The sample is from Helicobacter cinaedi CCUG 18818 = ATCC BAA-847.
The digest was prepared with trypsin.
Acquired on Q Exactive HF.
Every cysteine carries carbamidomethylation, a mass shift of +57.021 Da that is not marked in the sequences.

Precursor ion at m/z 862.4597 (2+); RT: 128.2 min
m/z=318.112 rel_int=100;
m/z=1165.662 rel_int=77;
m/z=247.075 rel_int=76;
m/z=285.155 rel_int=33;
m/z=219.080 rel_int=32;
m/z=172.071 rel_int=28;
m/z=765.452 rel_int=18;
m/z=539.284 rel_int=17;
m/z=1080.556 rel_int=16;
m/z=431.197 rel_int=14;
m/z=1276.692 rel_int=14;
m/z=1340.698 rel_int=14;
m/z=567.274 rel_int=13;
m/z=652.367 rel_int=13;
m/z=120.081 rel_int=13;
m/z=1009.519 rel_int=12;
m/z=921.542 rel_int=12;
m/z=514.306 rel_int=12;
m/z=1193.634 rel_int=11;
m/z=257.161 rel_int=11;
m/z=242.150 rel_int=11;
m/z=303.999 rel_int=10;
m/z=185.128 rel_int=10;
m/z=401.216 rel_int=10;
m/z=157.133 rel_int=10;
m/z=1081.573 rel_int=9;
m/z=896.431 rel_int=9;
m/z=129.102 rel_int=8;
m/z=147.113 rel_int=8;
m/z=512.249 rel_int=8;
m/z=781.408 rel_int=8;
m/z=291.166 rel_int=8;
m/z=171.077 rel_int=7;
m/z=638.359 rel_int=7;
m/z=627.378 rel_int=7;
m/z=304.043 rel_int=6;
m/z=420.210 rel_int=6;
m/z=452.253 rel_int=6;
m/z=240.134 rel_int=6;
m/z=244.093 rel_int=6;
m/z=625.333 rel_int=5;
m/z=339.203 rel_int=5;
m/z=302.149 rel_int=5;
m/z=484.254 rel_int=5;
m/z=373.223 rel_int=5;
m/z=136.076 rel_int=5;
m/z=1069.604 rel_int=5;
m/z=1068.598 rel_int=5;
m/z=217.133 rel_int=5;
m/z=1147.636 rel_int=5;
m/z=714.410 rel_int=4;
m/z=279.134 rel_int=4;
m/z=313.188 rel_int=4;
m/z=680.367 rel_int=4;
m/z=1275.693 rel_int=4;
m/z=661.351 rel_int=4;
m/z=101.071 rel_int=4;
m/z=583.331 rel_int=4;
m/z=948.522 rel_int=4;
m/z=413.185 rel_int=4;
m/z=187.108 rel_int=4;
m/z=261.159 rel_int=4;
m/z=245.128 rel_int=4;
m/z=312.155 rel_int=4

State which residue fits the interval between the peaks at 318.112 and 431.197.
Gap: 113.085 | Match: leucine or isoleucine (L/I) | Residue mass: 113.084

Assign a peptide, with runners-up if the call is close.
DMALQPFGVLLSSFAK (99%)

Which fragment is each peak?
318.112 b3
1165.662 y11
247.075 b2
219.080 a2
765.452 y7
539.284 y5
431.197 b4
1276.692 y12-NH3
652.367 y6
120.081 F immonium
921.542 y9
514.306 internal PFGVL
242.150 internal LQ
185.128 internal AL
401.216 internal PFGV
157.133 internal AL-CO
129.102 y1-H2O
147.113 y1
638.359 y12-H2O++
452.253 y4
339.203 internal LQP
302.149 internal PFG
217.133 internal PF-CO
313.188 internal ALQ
101.071 Q immonium
583.331 y11++
413.185 b4-H2O
245.128 internal PF

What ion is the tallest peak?
Peak m/z 318.112 -> b3: the first 3 residues (DMA), charge 1+.

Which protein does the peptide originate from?
Threonine synthase (thrC, A0AAI8MLT5), residues 115 to 130.

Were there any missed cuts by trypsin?
No site was missed.

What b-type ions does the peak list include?
b2, b3 and b4.